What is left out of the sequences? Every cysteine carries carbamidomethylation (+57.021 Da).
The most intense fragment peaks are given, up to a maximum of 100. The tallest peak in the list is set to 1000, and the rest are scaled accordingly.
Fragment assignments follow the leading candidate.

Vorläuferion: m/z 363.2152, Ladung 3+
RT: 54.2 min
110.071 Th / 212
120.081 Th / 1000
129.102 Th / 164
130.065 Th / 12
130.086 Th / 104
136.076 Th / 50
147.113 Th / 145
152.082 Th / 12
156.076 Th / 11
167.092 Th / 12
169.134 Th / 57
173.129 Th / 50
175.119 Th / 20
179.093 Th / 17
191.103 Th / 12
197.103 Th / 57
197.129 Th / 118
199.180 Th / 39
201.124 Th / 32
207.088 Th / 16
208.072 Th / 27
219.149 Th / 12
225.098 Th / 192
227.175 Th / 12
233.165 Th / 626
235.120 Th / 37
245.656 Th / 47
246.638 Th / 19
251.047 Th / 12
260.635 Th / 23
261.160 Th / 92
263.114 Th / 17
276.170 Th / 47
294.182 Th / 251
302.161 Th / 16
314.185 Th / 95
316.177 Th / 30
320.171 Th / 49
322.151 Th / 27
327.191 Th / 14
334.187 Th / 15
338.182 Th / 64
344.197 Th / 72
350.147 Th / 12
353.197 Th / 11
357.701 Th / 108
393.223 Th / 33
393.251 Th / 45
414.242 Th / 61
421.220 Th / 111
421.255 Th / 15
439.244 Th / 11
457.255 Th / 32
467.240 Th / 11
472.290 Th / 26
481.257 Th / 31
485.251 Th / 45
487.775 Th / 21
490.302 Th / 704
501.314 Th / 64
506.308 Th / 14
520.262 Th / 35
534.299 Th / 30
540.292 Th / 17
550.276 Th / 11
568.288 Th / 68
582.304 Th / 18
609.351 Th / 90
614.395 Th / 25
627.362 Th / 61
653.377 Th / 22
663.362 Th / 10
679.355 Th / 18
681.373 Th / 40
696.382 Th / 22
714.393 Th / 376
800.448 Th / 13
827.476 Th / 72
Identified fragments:
imm(H): 110.071
imm(F): 120.081
y1-H2O+: 129.102
y1-NH3+: 130.086
y1+: 147.113
internal IS-CO: 173.129
internal SH-CO: 197.103
y3++: 197.129
internal IS: 201.124
internal SH-H2O: 207.088
internal SH: 225.098
a2+: 233.165
internal HP: 235.120
y4++: 245.656
b2+: 261.160
y2-H2O+: 276.170
y2+: 294.182
y5++: 314.185
internal ISH-H2O: 320.171
internal SHP: 322.151
internal HPV: 334.187
internal ISH: 338.182
internal PVF: 344.197
y6++: 357.701
y3+: 393.251
y7++: 414.242
internal SHPV: 421.220
y4-H2O+: 472.290
internal HPVF: 481.257
internal FISH: 485.251
y8++: 487.775
y4+: 490.302
y5+: 627.362
y6-H2O+: 696.382
y6+: 714.393
y7+: 827.476
Call: IFISHPVFK
Chance of being right: 99%
Could also be: none in contention
Mods: none | Molecular formula: C55H82N12O11 | Backbone bonds with an ion: 8 of 8 | Taxon: Dehalobacter restrictus | Neutral mass: 1086.624 Da | Specificity: one end was not made by the enzyme | Stretches of unproven order: none

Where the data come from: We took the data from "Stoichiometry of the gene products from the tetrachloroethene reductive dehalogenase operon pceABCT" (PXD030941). Biological source: Dehalobacter restrictus. The protease here was trypsin. Instrument: Orbitrap Exploris 480, HCD.